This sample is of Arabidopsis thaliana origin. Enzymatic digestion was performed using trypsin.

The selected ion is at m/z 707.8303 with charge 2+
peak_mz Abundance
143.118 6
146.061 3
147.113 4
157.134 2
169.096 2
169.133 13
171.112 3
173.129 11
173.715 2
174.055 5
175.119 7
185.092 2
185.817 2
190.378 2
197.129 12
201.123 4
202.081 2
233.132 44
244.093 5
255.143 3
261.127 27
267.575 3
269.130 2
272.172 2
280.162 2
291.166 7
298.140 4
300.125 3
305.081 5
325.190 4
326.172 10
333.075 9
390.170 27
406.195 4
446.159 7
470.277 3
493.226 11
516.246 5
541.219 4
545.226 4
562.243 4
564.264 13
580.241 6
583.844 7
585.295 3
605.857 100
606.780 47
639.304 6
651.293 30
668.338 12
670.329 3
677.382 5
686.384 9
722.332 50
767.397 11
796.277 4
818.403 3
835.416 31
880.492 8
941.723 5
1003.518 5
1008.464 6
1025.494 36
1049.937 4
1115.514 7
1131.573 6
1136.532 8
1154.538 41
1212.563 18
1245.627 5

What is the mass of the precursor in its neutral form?
Evaluating 2 × (m/z − 1.00728) gives 1413.646 Da.

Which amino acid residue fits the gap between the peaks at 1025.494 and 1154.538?
Gap 129.044: glutamate (E), residue mass 129.043.

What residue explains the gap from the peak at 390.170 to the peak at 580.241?
gap=190.071; residue=tryptophan (W) with oxidation to kynurenine; residue mass=190.074

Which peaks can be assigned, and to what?
* 722.33 = y8
* 233.13 = a2
* 1154.54 = y11
* 1025.49 = y10
* 835.42 = y9
* 651.29 = y7
* 390.17 = b3
* 261.13 = b2
* 564.26 = y6
* 197.13 = b2-CH4SO
* 493.23 = y5
* 326.17 = b3-CH4SO
* 1136.53 = y11-H2O
* 291.17 = y3
* 580.24 = b4
* 1008.46 = y10-NH3
* 516.25 = b4-CH4SO
* 406.20 = y4
* 147.11 = y1

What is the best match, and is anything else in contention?
M(+15.99)LEW(+3.99)LASASDGSK
P(correct): 90%

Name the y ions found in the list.
y1, y3, y4, y5, y6, y7, y8, y9, y10 and y11.